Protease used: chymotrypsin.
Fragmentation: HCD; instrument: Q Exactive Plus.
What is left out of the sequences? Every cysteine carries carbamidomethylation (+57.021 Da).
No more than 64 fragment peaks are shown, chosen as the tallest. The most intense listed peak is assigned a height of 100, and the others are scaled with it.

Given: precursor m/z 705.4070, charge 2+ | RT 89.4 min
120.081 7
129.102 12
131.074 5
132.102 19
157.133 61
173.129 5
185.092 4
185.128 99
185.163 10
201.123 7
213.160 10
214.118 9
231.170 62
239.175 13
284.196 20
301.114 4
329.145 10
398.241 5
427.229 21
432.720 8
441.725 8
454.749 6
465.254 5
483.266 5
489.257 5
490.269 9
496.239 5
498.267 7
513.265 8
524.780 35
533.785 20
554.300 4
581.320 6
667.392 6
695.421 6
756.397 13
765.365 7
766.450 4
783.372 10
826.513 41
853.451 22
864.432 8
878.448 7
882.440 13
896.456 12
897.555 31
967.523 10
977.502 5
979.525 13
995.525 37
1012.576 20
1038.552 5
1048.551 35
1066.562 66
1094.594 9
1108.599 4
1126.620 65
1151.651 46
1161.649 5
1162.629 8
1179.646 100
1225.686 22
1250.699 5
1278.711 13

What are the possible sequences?
1) ALVNDAPRAASIVL 99%

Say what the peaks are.
y_1 = 132.102, y_2 = 231.170, y_8 = 826.513, y_9 = 897.555, y_10 = 1012.576, y_11 = 1126.620, y_12 = 1225.686, b_2 = 185.128, b_3 = 284.196, b_4 = 398.241, b_5 = 513.265, b_9^2 = 454.749, b_10 = 979.525, b_10^2 = 490.269, b_11 = 1066.562, b_11^2 = 533.785, b_12 = 1179.646, b_13 = 1278.711, y_2-H2O = 213.160, y_11-H2O = 1108.599, b_5-NH3 = 496.239, b_11-H2O = 1048.551, b_11-H2O^2 = 524.780, b_12-NH3 = 1162.629, b_12-H2O^2 = 581.320, a_2 = 157.133, a_12 = 1151.651, internal-SI-CO = 173.129, internal-SI = 201.123, internal-VN = 214.118, internal-NDA = 301.114, internal-VND = 329.145, internal-PRAAS = 483.266

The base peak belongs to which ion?
The annotation at m/z 1179.646 is b_12, which stands for the first 12 residues (ALVNDAPRAASI), charge 1+.

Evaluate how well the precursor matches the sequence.
From the calculated m/z, 705.4092, an error of -3.1 ppm follows.

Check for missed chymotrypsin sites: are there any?
Missed sites: 1, after L2.

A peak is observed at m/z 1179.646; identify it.
The ion b_12 accounts for m/z 1179.646: the first 12 residues (ALVNDAPRAASI), charge 1+.